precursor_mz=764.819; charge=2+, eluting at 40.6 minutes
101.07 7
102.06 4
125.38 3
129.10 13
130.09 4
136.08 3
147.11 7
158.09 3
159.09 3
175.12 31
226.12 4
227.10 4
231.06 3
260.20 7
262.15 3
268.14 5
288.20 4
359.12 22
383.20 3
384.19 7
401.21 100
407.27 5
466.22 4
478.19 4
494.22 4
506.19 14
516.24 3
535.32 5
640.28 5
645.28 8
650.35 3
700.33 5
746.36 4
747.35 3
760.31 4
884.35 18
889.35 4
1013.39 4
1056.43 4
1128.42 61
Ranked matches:
#1 [Gln->pyro-Glu]-QRGWEEDEDPER, 0.99
Bond coverage: 7 of 11; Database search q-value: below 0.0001; Protein: U4/U6.U5 tri-snRNP-associated protein 1 (SART1, O43290); Neutral mass: 1527.623 Da; Residues whose order the peaks leave open: Q1-R2, G3-E5, P10-E11
Peak labels: {"y1": 175.12, "y3": 401.21, "y4": 516.24, "y5": 645.28, "y6": 760.31, "y7": 889.35, "b2": 268.14, "b5": 640.28, "b7": 884.35, "b8": 1013.39, "b9": 1128.42, "y1-17": 158.09, "y3-18": 383.20, "y3-17": 384.19, "b4-17": 494.22, "internal-PE": 227.10, "imm. Q": 101.07, "imm. E": 102.06, "imm. W": 159.09}

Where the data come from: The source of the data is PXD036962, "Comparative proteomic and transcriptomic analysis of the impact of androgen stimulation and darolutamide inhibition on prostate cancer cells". The sample under study is from Homo sapiens. Enzyme: trypsin. Precursors were fragmented using HCD; instrument: Q Exactive Plus.